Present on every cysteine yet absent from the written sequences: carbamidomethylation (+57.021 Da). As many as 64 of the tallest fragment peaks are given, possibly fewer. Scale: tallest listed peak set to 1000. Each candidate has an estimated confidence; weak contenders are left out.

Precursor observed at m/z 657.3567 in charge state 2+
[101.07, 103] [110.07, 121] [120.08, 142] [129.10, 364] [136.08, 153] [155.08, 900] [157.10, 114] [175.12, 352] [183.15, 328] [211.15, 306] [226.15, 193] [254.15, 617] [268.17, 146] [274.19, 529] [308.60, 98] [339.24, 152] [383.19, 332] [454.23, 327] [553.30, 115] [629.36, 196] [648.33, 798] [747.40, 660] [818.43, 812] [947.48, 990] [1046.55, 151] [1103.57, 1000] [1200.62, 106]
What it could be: {"IPGVEAVSTGEVR": "secure, 99%"}
Precursor error: +0.1 ppm; Intensity explained: 89%; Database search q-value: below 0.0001; Residues whose order the peaks leave open: S8-E11
Fragment assignments: 129.10 is internal GV-CO; 155.08 is internal PG; 157.10 is internal GV; 175.12 is y1+; 183.15 is a2+; 211.15 is b2+; 254.15 is internal PGV; 268.17 is b3+; 274.19 is y2+; 383.19 is internal PGVE; 454.23 is internal PGVEA; 553.30 is internal PGVEAV; 648.33 is y6+; 747.40 is y7+; 818.43 is y8+; 947.48 is y9+; 1046.55 is y10+; 1103.57 is y11+; 1200.62 is y12+

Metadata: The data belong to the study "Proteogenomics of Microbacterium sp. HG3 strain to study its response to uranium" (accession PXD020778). The biological material was derived from Microbacterium sp. Conditions of this sample: strain: HG3. Digestion enzyme: trypsin. MS instrument: Q Exactive HF.